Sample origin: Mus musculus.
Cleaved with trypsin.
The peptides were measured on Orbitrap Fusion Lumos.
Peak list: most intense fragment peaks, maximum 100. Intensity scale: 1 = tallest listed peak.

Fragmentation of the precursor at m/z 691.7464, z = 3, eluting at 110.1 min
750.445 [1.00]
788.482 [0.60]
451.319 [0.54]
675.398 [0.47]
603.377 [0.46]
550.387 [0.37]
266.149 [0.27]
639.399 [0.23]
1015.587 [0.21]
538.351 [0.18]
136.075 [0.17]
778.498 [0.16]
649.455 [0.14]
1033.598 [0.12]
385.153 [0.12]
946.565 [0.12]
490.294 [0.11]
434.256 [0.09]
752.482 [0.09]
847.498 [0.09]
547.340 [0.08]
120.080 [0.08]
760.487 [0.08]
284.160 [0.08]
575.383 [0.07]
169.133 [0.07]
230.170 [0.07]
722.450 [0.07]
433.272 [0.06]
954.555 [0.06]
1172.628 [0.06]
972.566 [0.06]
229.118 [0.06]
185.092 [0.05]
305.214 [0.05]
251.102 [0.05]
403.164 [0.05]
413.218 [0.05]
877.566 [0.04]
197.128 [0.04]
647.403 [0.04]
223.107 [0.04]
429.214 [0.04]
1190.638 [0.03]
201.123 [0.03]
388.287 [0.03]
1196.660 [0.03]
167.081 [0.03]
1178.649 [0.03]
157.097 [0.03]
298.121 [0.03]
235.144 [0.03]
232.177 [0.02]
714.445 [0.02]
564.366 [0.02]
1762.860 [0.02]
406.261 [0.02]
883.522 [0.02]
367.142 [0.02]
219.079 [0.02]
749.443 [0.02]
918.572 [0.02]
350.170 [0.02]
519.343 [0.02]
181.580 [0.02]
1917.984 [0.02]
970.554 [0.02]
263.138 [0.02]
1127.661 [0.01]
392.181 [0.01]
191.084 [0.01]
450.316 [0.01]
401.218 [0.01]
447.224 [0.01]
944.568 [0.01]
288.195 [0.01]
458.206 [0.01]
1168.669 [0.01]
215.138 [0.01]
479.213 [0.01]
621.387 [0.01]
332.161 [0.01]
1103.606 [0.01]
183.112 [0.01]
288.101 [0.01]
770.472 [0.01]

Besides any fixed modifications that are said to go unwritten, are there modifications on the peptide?
Yes, list a TMTpro tag on the N-terminus and a TMTpro tag on K13.

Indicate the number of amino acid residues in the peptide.
Residue count: 13.

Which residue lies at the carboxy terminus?
Lysine, written K.

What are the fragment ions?
ion	m/z
y1 +K[+304.2071]	451.319
y2 +V	550.387
y3 +V	649.455
y4 +E	778.498
y5 +V	877.566
y7 +SY	1127.661
b1 +[+304.2071]-Q	433.272
b2 +G	490.294
b3 +I	603.377
b4 +F	750.445
b5 +P	847.498
b6 +V	946.565
b7 +S	1033.598
b8 +Y	1196.660
y4-H2O	760.487
b7-H2O	1015.587
b8-H2O	1178.649
a3	575.383
a4	722.450
a6	918.572
a8	1168.669
int. PV-CO	169.133
int. PV	197.128
int. VE-CO	201.123
int. SY-CO	223.107
int. VE	229.118
int. YV-CO	235.144
int. SY	251.102
int. YV	263.138
int. PVS-H2O	266.149
int. PVS	284.160
int. VSY-H2O	332.161
int. VSY	350.170
int. YVE	392.181
int. PVSY	447.224
int. SYVE	479.213
immonium F	120.080
immonium Y	136.075
cleaved tag	305.214

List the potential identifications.
1. [+304.2071]-QGIFPVSYVEVVK[+304.2071] | very high
Likely co-fragmented peptide: [+304.2071]-ELQLPSMSMLTSK[+304.2071] (3+, m/z 691.72): y2 538.351, b2 547.340, y3 639.399, b3 675.398, y4 752.482, b4 788.482, y5 883.522, y6 970.554, b6 972.566, b7 1103.606, b8 1190.638